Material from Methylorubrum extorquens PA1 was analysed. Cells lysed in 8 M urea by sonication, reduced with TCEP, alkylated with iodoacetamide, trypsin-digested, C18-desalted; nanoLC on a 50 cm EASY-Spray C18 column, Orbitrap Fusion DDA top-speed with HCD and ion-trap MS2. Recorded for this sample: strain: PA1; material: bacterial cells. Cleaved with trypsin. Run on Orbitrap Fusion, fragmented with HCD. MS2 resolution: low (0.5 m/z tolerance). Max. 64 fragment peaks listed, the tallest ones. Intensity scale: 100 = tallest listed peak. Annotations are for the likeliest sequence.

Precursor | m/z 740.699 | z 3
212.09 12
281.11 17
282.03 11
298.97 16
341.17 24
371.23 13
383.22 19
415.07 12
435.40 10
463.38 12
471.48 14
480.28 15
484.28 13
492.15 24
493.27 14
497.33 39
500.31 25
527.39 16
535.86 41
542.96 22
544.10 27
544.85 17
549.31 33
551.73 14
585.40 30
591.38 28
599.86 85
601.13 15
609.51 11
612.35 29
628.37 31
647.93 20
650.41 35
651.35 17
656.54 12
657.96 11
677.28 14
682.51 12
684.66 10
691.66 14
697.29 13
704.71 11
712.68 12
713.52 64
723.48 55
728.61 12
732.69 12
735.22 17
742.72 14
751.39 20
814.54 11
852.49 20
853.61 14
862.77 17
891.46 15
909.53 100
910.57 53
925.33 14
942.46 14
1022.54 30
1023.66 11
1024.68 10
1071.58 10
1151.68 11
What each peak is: y3 +PRY 435.40, y4 +G 492.15, y5 +G 549.31, y6 +T 650.41, y7 +T 751.39, y8 +T 852.49, y9 +G 909.53, y10 +L 1022.54, y16 2+ 862.77, b2 +NP 212.09, b3 +E 341.17, b4 +R 497.33, b8 942.46, b9 2+ +Q 535.86, b10 2+ +Q 599.86, b11 2+ +L 656.54, y9-H2O 891.46, b4-NH3 480.28, y9 iso1 910.57, y10 iso1 1023.66
Candidate: NPERPGYQQQLGTTTGGPRY - secure, 99%
Mods: none | Chemical formula: C95H146N30O32 | Explained intensity: 44% | Bond coverage: 13 of 19 | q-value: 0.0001 | Measured neutral mass: 2219.075 Da